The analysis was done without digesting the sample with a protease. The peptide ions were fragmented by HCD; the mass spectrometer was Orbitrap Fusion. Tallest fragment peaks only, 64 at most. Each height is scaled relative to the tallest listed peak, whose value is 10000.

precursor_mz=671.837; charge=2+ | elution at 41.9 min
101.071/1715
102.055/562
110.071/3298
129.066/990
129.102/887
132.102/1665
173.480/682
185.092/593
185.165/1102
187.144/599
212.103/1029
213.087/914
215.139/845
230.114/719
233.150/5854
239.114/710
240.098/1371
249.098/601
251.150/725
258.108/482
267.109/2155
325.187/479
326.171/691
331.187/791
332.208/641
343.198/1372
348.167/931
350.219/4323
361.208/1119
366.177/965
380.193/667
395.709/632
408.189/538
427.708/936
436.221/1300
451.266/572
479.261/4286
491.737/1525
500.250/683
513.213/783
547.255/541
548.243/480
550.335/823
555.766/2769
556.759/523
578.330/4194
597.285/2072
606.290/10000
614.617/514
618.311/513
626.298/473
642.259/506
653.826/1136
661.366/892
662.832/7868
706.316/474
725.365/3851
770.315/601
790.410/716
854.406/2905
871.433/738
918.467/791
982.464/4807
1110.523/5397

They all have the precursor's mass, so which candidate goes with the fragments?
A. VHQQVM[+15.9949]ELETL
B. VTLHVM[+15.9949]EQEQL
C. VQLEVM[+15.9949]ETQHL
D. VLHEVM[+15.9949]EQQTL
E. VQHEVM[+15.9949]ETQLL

VLHEVM[+15.9949]EQQTL, labeled D.

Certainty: 99%
What each peak is:
101.071: imm Q
102.055: imm E
110.071: imm H
132.102: y(1)+
185.165: a(2)+
212.103: internal QT-H2O
215.139: y(2)-H2O+
230.114: internal QT
233.150: y(2)+
239.114: internal HE-CO
240.098: internal EQ-H2O
249.098: internal HE-H2O
251.150: internal LH
258.108: internal EQ
267.109: internal HE
332.208: b(3)-H2O+
343.198: y(3)-H2O+
348.167: internal HEV-H2O
350.219: b(3)+
361.208: y(3)+
366.177: internal HEV
380.193: internal LHE
427.708: b(7)++
451.266: a(4)+
479.261: b(4)+
491.737: b(8)++
513.213: internal HEVM[+15.9949]
547.255: b(9)-NH3++
550.335: a(5)+
555.766: b(9)++
556.759: y(9)-H2O++
578.330: b(5)+
597.285: b(10)-H2O++
606.290: b(10)++
618.311: y(5)+
661.366: b(6)-CH4SO+
662.832: prec-H2O++
725.365: b(6)+
790.410: b(7)-CH4SO+
854.406: b(7)+
918.467: b(8)-CH4SO+
982.464: b(8)+
1110.523: b(9)+